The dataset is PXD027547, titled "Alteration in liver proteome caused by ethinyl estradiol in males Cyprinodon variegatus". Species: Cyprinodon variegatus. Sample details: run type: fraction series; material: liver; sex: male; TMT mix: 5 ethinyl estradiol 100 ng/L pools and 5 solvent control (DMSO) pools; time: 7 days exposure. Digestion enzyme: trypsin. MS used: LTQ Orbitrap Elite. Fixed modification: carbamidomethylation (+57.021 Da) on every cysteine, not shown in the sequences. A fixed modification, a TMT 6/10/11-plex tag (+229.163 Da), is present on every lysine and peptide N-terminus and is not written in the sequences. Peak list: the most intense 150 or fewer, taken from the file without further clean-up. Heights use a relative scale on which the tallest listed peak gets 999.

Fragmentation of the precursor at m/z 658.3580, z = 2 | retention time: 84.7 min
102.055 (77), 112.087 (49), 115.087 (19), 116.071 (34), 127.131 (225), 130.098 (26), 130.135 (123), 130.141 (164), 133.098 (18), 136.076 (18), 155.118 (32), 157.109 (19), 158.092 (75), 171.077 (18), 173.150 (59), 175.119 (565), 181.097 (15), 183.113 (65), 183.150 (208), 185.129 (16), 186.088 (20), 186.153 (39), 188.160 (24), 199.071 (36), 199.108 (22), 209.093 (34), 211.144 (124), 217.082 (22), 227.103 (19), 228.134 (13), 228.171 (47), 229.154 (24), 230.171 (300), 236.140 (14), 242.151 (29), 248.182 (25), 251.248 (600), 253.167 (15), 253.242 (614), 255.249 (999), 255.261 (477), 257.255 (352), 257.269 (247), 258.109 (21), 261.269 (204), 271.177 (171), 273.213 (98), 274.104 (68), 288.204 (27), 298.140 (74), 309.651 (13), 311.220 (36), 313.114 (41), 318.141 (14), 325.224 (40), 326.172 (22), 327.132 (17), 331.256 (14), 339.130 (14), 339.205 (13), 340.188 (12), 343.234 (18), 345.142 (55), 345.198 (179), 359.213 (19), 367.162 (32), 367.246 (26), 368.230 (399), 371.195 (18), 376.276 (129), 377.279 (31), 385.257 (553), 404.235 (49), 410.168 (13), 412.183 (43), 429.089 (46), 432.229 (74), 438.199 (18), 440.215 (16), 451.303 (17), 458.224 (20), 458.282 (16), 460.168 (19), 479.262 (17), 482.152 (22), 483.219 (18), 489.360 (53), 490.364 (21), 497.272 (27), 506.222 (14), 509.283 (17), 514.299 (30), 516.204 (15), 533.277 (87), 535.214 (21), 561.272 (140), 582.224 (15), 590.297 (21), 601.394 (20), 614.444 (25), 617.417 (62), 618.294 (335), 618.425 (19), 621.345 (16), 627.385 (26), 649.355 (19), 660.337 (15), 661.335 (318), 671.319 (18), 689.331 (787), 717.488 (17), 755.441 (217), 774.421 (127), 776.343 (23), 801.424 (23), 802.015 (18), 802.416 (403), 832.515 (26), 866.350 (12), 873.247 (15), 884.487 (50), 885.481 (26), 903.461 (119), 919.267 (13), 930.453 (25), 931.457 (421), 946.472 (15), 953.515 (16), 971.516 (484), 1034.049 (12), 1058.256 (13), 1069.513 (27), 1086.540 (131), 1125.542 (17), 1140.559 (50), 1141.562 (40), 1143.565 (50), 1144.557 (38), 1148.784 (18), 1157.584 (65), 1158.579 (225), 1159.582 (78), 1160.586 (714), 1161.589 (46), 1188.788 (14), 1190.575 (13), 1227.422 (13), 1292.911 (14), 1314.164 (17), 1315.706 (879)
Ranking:
1. DSEGALEPLR (confidence 0.99)
Modified residues: only the fixed ones; Molecular formula: C53[13C]4H95N14[15N]O20; Mass error: +2.4 ppm; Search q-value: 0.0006
Peak labels:
imm. E: 102.055
imm. R-NH3: 112.087
tag reporter: 127.131
tag reporter: 130.135
tag reporter: 130.141
y(1)-H2O: 157.109
y(1)-NH3: 158.092
y(1): 175.119
cleaved tag: 230.171
internal-GAL: 242.151
internal-EGA: 258.109
y(2)-NH3: 271.177
internal-SEG: 274.104
y(2): 288.204
internal-LEP: 340.188
internal-SEGA: 345.142
b(1): 345.198
y(3)-H2O: 367.246
y(3)-NH3: 368.230
internal-EGAL: 371.195
y(3): 385.257
a(2): 404.235
b(2): 432.229
y(4)-NH3: 497.272
y(4): 514.299
a(3): 533.277
b(3): 561.272
a(4): 590.297
b(4): 618.294
y(5): 627.385
parent-H2O 2+: 649.355
a(5): 661.335
b(5)-H2O: 671.319
b(5): 689.331
y(7): 755.441
a(6): 774.421
b(6): 802.416
y(8): 884.487
a(7): 903.461
b(7): 931.457
y(9)-H2O: 953.515
y(9): 971.516
parent: 1315.706